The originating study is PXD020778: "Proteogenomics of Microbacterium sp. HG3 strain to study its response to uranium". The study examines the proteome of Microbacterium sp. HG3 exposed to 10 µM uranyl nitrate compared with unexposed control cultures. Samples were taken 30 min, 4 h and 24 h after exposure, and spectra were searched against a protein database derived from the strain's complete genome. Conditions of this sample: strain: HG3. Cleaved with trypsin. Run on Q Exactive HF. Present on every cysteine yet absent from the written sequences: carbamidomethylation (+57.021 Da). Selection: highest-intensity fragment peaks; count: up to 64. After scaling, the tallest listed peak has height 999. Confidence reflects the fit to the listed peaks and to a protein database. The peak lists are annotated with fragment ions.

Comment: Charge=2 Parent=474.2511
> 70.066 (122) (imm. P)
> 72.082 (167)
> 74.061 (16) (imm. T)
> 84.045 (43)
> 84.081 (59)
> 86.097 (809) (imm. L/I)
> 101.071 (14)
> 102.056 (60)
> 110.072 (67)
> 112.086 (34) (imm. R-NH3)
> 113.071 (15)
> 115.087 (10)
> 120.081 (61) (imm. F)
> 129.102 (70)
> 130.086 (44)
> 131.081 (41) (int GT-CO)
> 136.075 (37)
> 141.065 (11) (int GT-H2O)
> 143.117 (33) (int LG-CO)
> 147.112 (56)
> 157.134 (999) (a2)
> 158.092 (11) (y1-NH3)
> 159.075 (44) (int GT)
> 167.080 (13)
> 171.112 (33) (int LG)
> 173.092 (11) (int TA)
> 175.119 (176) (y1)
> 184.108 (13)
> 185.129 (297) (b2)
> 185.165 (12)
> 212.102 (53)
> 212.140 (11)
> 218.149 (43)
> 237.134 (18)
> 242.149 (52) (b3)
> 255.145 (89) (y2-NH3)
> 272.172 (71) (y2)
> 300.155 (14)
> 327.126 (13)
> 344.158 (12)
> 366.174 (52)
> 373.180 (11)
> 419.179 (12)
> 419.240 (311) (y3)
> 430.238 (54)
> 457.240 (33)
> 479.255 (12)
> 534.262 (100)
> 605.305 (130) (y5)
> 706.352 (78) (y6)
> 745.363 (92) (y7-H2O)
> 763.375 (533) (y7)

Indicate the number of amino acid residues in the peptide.
The peptide has 9 residues.

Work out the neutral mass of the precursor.
Taking the proton mass 1.00728 off the m/z and then multiplying by 2 gives 946.488 Da.

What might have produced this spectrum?
ALGTADFPR
Estimated confidence: 0.99